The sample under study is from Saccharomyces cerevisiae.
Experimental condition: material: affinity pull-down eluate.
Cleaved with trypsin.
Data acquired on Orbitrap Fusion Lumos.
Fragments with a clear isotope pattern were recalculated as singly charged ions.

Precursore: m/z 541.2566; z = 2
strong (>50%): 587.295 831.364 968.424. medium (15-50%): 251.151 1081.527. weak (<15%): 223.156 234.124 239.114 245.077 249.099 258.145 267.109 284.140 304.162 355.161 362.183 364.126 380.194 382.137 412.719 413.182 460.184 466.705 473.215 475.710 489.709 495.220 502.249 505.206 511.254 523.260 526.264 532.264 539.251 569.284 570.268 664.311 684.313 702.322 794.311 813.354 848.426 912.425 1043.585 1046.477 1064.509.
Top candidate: LHEDPWER, 99%
Modifications: none; Formula: C48H68N14O15; Theoretical neutral mass: 1080.4989 Da; Precursor error: -0.2 ppm; Explained intensity: 77%; Bonds covered: 5 of 7; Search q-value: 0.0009; Precursor neutral mass: 1080.499 Da; Specificity: one end was not made by the enzyme; Residues the ladder does not order: P5-W6, E7-R8
Annotation: 223.156 -> a2, 239.114 -> HE-28 internal, 245.077 -> ED internal, 249.099 -> HE-18 internal, 251.151 -> b2, 267.109 -> HE internal, 284.140 -> PW internal, 304.162 -> y2, 362.183 -> b3-18, 364.126 -> HED-18 internal, 380.194 -> b3, 382.137 -> HED internal, 413.182 -> PWE internal, 473.215 -> y3-17, 475.710 -> y7-18^2+, 495.220 -> b4, 569.284 -> y4-18, 570.268 -> y4-17, 587.295 -> y4, 684.313 -> y5-18, 702.322 -> y5, 813.354 -> y6-18, 831.364 -> y6, 968.424 -> y7